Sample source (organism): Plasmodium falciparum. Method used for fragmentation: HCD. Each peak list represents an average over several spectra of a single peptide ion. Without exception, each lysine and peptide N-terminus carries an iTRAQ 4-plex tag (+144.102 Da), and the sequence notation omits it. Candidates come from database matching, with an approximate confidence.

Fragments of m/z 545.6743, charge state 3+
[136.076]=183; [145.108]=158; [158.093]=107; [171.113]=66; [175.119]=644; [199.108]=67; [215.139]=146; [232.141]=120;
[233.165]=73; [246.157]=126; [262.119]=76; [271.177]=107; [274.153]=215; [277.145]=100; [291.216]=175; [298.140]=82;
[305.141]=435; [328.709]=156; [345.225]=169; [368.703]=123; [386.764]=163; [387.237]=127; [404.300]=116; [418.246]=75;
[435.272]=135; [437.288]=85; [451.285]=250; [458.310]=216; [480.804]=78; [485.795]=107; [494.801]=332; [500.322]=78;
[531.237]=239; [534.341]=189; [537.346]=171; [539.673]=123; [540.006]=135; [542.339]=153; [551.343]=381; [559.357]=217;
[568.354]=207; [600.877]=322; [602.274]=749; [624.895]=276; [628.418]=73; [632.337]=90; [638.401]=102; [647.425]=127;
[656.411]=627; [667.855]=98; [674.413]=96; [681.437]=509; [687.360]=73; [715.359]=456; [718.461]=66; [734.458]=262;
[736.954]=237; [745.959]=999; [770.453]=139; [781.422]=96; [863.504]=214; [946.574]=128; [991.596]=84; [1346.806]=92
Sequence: ELLKESLVFLR
P(correct): 99%
Mods: only the fixed ones; Molecular formula: C71[13C]6H131N17[15N]2O19; Theoretical neutral mass: 1634.0011 Da; Explained intensity: 44%; Cleavages seen: 10 of 10; Order not fixed by the main ion series: none
Peak assignments:
175.119: y1+
435.272: y3+
534.341: y4+
647.425: y5+
734.458: y6+
863.504: y7+
568.354: y8++
624.895: y9++
681.437: y10++
274.153: b1+
387.237: b2+
500.322: b3+
386.764: b4++
451.285: b5++
494.801: b6++
551.343: b7++
600.877: b8++
674.413: b9++
158.093: y1-NH3+
271.177: y2-NH3+
418.246: y3-NH3+
485.795: b6-H2O++
542.339: b7-H2O++
246.157: a1+
539.673: parent-H2O+++
628.418: int. LLKE
145.108: cleaved tag
540.006: parent-H2O+++ M+1